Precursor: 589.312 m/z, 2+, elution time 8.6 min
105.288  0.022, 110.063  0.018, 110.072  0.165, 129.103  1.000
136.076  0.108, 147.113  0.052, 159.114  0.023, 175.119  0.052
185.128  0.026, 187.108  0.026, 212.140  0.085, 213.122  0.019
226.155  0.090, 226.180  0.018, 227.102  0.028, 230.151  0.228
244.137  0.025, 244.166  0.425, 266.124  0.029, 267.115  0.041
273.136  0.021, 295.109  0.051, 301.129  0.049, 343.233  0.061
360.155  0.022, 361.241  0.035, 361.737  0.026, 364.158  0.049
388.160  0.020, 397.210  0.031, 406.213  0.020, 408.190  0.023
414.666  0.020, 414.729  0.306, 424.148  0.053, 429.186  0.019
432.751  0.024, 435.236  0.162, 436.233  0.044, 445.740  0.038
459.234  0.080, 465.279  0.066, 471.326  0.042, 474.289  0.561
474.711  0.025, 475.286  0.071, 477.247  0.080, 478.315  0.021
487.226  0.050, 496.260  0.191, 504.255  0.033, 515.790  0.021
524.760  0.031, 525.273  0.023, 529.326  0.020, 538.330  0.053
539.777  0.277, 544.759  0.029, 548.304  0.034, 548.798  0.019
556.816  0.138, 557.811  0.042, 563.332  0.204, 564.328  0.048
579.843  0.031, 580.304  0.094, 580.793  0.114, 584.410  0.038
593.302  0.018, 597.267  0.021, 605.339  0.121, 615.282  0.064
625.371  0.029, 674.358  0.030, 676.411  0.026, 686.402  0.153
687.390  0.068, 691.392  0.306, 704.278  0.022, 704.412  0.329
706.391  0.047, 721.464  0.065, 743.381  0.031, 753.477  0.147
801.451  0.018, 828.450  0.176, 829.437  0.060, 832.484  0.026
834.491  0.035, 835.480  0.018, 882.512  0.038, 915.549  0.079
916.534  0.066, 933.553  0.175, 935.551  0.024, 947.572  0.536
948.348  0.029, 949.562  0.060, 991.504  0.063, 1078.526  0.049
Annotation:
ion	m/z
y1	175.119
y3	435.236
y4	563.332
y5	691.392
y6	828.450
y6 2+	414.729
y7	991.504
y7 2+	496.260
y8 2+	539.777
b2	187.108
b4	487.226
b5	615.282
b6	743.381
y5-NH3	674.358
y6-NH3 2+	406.213
a2	159.114
a4	459.234
precursor-H2O 2+	580.304
precursor-NH3 2+	580.793
internal SYH	388.160
internal YHQ	429.186
immonium H	110.072
immonium Y	136.076
Proposed peptide: VSYHQKPYR
Match confidence: secure
Chemical formula: C54H80N16O14 | Calculated monoisotopic mass: 1176.6040 Da | Share of listed intensity explained: 29% | Backbone bonds with an ion: 7 of 8 | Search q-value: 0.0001

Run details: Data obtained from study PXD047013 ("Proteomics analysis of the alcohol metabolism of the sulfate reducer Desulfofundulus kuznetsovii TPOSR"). The sample was obtained from Desulfofundulus sp. TPOSR. Conditions of this sample: strain: TPOSR (DSM 110707); genome: GCF_011393055.1; material: cells; treatment: lactate (20 mM) as electron donor; time: mid-exponential phase. The protease used was trypsin. Data were collected with HCD fragmentation on Orbitrap Exploris 480.